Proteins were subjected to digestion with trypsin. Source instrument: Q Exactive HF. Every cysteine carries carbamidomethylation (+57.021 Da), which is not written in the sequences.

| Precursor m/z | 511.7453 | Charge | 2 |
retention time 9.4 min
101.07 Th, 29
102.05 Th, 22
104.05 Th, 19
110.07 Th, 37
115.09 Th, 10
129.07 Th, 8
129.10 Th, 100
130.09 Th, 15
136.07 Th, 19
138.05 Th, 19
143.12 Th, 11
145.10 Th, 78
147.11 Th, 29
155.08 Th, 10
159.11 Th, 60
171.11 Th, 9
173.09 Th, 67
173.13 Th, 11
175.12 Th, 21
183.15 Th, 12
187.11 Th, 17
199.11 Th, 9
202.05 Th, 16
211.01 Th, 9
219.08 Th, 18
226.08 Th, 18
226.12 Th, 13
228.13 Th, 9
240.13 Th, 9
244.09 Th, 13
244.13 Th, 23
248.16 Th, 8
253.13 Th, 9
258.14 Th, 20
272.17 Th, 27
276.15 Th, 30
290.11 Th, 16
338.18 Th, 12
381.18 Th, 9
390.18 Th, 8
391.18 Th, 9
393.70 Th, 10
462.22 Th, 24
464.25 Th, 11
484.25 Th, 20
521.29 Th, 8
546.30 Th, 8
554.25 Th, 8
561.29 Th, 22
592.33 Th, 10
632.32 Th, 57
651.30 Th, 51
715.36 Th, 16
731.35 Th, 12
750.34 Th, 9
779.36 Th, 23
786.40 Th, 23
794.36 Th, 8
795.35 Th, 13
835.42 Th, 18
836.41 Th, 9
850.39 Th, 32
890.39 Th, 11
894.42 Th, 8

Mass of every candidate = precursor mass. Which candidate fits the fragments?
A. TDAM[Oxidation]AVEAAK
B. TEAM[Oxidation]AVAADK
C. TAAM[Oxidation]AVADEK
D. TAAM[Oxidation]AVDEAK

Best fit: C
b and y ions matched in the spectrum: 1 for A, 1 for B, 11 for C and 9 for D.

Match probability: 0.99
What each peak is:
| m/z | ion |
|---|---|
| 102.05 | E immonium |
| 104.05 | M immonium |
| 129.10 | y1-H2O |
| 130.09 | y1-NH3 |
| 145.10 | a2 |
| 147.11 | y1 |
| 155.08 | b2-H2O |
| 173.09 | b2 |
| 226.12 | b3-H2O |
| 244.13 | b3 |
| 258.14 | y2-H2O |
| 276.15 | y2 |
| 290.11 | AAM[Oxidation] internal |
| 381.18 | y7-H2O²⁺ |
| 390.18 | y7²⁺ |
| 391.18 | y3 |
| 462.22 | y4 |
| 561.29 | y5 |
| 632.32 | y6 |
| 715.36 | y7-CH4SO |
| 779.36 | y7 |
| 786.40 | y8-CH4SO |
| 850.39 | y8 |